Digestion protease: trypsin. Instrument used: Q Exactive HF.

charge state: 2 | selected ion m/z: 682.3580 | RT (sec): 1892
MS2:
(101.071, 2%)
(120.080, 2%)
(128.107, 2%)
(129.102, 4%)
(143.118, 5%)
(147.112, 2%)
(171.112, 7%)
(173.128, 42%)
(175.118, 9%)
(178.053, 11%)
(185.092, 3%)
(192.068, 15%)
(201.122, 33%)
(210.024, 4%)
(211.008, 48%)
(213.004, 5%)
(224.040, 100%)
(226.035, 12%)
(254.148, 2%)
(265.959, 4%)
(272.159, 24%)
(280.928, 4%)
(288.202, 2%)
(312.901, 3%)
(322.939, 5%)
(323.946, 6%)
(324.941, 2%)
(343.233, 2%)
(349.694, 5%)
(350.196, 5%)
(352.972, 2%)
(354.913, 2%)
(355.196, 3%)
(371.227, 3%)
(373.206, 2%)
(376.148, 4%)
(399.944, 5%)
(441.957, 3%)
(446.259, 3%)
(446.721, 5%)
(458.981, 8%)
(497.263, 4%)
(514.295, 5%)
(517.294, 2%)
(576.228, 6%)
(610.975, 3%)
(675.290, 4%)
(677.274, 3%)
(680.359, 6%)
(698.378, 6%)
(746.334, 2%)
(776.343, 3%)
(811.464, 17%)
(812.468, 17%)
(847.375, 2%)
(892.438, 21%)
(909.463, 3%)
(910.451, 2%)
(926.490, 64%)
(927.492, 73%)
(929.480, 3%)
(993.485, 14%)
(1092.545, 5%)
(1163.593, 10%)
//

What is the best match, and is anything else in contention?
{"TVAVTPDYAEVAK": "near certain"}

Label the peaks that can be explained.
173.128 -> a(2), 201.122 -> b(2), 272.159 -> b(3), 892.438 -> y(8), 993.485 -> y(9), 1163.593 -> y(11), 680.359 -> y(6), 576.228 -> int PDYAE, 446.721 -> y(8)^2, 1092.545 -> y(10), 129.102 -> y(1)-H2O, 376.148 -> int PDY, 446.259 -> y(4), 371.227 -> b(4), 147.112 -> y(1), 254.148 -> b(3)-H2O, 517.294 -> y(5), 343.233 -> a(4)

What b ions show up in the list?
b2, b3 and b4.

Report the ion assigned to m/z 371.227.
The peak at m/z 371.227 is the ion b(4), which here means the first 4 residues (TVAV), charge 1+.

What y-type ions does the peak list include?
y1, y4, y5, y6, y8, y9, y10 and y11.

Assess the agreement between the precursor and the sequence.
Theory gives m/z 682.3588; the error is then -1.2 ppm.